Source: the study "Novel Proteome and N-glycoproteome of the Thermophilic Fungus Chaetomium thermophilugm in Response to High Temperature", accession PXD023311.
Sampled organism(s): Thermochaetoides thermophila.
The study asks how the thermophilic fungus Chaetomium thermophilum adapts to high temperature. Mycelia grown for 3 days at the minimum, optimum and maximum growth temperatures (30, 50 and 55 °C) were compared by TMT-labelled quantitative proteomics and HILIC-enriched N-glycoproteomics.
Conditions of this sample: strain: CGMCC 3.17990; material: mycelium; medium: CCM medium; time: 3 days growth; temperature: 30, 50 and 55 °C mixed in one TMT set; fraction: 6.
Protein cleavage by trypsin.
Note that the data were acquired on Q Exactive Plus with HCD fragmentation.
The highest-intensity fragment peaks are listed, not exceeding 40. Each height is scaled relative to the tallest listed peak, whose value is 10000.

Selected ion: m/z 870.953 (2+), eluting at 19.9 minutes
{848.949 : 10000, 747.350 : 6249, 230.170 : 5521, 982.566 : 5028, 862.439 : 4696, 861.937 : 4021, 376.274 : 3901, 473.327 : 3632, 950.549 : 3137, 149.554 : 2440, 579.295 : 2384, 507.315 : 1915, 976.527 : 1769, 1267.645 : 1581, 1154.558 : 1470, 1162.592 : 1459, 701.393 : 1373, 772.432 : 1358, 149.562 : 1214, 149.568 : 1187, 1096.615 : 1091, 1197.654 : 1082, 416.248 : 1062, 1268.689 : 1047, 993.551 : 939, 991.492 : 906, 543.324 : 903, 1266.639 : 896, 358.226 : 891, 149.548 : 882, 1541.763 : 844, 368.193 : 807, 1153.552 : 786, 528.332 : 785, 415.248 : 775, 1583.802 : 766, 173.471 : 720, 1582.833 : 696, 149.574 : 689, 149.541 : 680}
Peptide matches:
1. [+229.1629]-FSDPEVQSDMK[+229.1629] (confidence 0.90)
PTMs: a TMT 6/10/11-plex tag on the N-terminus and a TMT 6/10/11-plex tag on K11; Molecular formula: C70[13C]8H123N15[15N]2O25S; Bonds covered: 3 of 10; Taxon: Chaetomium thermophilum
Labelled peaks:
376.274 → y1
507.315 → y2
1162.592 → y8
579.295 → b3
861.937 → precursor-H2O 2+
862.439 → precursor-NH3 2+
230.170 → whole tag